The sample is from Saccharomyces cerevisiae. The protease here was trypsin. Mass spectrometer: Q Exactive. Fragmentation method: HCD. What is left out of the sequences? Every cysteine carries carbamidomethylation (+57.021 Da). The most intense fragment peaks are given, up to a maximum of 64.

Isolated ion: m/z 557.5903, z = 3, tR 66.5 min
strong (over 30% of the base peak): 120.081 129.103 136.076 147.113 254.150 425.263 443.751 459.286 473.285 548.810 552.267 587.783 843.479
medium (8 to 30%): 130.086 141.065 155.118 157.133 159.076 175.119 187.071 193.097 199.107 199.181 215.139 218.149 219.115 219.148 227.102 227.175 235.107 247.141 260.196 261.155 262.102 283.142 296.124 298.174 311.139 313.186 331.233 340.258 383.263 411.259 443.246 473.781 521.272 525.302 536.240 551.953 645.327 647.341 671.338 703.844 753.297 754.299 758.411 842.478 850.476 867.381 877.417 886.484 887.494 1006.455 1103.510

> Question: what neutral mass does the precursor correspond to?
Neutral mass = 3 × (m/z − 1.00728) = 1669.749 Da.

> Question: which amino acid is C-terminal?
K = lysine.

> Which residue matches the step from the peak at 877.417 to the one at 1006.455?
The residue matching the gap of 129.038 is glutamate (E), residue mass 129.043.

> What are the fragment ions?
y10²⁺ 552.267 | y1-H2O 129.103 | y1 147.113 | imm F 120.081 | imm Y 136.076 | y11²⁺ 587.783 | y1-NH3 130.086 | y10 1103.510 | y8 877.417 | a2 159.076 | y6 647.341 | y9 1006.455 | b2 187.071

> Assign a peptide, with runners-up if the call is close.
ADFYAPETEGDEAKK (prob. 0.99)

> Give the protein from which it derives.
ATP-dependent RNA helicase DRS1 (DRS1, P32892), residues 213 to 227.

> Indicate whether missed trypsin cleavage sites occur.
Cleavage was missed after K14, for a total of 1.

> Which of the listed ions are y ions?
y1, y6, y8, y9, y10 and y11.

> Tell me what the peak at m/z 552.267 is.
The m/z 552.267 peak is y10²⁺, meaning the last 10 residues (PETEGDEAKK), charge 2+.